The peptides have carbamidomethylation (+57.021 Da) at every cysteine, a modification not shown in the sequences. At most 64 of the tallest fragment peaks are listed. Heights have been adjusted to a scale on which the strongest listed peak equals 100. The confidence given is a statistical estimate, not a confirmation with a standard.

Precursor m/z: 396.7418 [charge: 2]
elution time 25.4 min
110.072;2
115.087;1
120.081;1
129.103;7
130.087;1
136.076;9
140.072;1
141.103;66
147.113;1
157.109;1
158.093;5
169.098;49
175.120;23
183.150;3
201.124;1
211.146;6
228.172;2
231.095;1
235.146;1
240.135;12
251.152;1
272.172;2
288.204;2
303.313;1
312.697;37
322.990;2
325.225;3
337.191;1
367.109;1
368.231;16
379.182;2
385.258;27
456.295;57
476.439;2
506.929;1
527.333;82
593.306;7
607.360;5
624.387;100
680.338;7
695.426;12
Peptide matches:
* PAPAAPLR - 99%
Molecular formula: C36H61N11O9
Calculated mass: 791.4654 Da
Precursor mass error: +4.6 ppm
Matched intensity: 90%
Backbone bonds with an ion: 7 of 7
Precursor neutral mass: 791.469 Da
Order not shown by the fragments: none
What each peak is:
624.39 → y6
527.33 → y5
141.10 → a2
456.30 → y4
169.10 → b2
312.70 → y6++
385.26 → y3
175.12 → y1
368.23 → y3-NH3
695.43 → y7
240.14 → internal APA
211.15 → internal PL
607.36 → y6-NH3
158.09 → y1-NH3
183.15 → internal PL-CO
288.20 → y2
337.19 → b4
157.11 → y1-H2O

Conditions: Sample species: Homo sapiens. Fragmentation type: HCD.